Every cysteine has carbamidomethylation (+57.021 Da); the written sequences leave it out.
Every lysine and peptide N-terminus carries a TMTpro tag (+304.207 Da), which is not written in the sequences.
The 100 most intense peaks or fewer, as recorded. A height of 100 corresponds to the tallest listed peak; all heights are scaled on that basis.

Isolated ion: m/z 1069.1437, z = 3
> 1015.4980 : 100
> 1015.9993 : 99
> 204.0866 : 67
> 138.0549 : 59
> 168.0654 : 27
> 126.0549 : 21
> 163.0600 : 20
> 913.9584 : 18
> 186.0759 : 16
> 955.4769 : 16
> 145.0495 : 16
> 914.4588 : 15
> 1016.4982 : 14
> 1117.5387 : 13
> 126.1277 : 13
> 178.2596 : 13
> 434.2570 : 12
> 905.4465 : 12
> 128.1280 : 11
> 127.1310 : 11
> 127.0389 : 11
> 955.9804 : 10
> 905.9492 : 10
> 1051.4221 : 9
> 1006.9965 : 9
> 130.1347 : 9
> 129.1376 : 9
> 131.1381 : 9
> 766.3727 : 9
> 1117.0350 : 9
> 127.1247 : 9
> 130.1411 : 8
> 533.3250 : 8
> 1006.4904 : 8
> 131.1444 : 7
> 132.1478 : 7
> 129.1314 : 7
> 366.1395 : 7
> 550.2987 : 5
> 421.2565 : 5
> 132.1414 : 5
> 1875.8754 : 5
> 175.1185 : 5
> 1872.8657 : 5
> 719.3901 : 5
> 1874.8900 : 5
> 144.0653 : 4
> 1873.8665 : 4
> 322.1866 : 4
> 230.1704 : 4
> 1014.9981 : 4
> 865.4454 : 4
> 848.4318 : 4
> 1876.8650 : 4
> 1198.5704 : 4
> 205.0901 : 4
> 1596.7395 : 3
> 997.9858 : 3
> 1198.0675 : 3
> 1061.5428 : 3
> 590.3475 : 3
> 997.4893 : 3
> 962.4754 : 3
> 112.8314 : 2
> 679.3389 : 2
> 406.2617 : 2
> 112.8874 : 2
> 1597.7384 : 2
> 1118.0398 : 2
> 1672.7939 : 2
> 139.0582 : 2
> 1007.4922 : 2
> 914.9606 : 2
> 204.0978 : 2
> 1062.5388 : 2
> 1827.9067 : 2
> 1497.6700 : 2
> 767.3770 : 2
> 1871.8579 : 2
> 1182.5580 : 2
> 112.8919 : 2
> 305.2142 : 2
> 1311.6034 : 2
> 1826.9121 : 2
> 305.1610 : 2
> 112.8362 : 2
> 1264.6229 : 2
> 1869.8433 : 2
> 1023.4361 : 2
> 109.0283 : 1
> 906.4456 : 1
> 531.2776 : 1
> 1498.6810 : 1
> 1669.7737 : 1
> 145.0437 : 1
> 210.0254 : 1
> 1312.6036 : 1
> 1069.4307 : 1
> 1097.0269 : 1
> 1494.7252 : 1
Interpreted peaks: [(175.1185, "y1"), (322.1866, "y2"), (421.2565, "y3"), (550.2987, "y4"), (679.3389, "y5"), (766.3727, "y6"), (865.4454, "y7"), (434.2570, "b1"), (533.3250, "b2"), (590.3475, "b3"), (719.3901, "b4"), (848.4318, "b5"), (962.4754, "b6"), (1061.5428, "b7"), (305.1610, "y2-NH3"), (406.2617, "a1"), (138.0549, "oxonium HexNAc fragment"), (144.0653, "oxonium HexNAc fragment"), (168.0654, "oxonium HexNAc-2H2O"), (186.0759, "oxonium HexNAc-H2O"), (204.0866, "oxonium HexNAc"), (366.1395, "oxonium HexHexNAc"), (913.9584, "Y0²⁺"), (1015.4980, "Y1²⁺"), (1117.0350, "Y2²⁺"), (1198.0675, "Y3²⁺"), (1826.9121, "Y0"), (305.2142, "cleaved tag"), (126.1277, "tag reporter"), (127.1247, "tag reporter"), (127.1310, "tag reporter"), (128.1280, "tag reporter"), (129.1314, "tag reporter"), (129.1376, "tag reporter"), (130.1347, "tag reporter"), (130.1411, "tag reporter"), (131.1381, "tag reporter"), (131.1444, "tag reporter"), (132.1414, "tag reporter"), (132.1478, "tag reporter"), (139.0582, "oxonium HexNAc fragment isotope"), (205.0901, "oxonium HexNAc isotope"), (767.3770, "y6 isotope"), (914.4588, "Y0²⁺ isotope"), (914.9606, "Y0²⁺ 2nd isotope"), (1015.9993, "Y1²⁺ isotope"), (1016.4982, "Y1²⁺ 2nd isotope"), (1062.5388, "b7 isotope"), (1117.5387, "Y2²⁺ isotope"), (1118.0398, "Y2²⁺ 2nd isotope"), (1198.5704, "Y3²⁺ isotope"), (1827.9067, "Y0 isotope")]
Peptide call: EVGEENVSEEVFR, glycosylated (about 1379 Da of glycan, composition uncertain) (prob. 90%)

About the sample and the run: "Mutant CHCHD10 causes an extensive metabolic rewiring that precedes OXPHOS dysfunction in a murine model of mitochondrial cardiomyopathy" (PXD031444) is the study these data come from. Organism: Mus musculus. Sample details: material: heart. The peptides come from proteins digested with trypsin. The mass spectrometer used was Orbitrap Fusion Lumos, with HCD as the fragmentation method.